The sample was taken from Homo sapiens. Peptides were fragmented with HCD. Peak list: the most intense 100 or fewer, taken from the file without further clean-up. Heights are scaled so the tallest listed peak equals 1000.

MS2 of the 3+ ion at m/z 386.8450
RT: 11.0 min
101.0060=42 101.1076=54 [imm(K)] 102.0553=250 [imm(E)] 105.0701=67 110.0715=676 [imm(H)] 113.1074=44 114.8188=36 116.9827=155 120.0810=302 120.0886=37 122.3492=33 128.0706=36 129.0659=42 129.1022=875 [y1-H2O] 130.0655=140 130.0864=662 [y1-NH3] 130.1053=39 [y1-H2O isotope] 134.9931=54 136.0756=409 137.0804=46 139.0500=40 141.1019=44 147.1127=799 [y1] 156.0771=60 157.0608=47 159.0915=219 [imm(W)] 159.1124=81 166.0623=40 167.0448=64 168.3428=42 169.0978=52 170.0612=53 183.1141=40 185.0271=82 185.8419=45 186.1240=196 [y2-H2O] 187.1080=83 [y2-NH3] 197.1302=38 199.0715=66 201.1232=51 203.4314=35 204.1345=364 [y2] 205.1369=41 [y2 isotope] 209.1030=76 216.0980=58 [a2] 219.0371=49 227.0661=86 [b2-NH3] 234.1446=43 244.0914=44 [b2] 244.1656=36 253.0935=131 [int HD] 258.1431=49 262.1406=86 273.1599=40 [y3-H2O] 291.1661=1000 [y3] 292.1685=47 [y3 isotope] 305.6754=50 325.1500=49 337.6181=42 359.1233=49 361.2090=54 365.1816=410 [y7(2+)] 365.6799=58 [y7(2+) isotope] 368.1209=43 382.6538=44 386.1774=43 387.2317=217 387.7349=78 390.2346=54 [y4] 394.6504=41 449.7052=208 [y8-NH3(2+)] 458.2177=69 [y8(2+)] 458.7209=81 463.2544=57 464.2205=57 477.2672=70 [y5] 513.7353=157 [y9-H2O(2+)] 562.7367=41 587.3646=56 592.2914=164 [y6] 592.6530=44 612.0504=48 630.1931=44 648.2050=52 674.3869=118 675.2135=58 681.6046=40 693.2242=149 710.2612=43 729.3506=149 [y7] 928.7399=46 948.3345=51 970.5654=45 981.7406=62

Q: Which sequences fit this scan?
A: NEWHDSVSGK
Match confidence: 0.99

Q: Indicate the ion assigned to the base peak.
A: That peak, m/z 291.1661, is y3: the last 3 residues (SGK), charge 1+.

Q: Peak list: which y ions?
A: y1, y2, y3, y4, y5, y6, y7 and y8.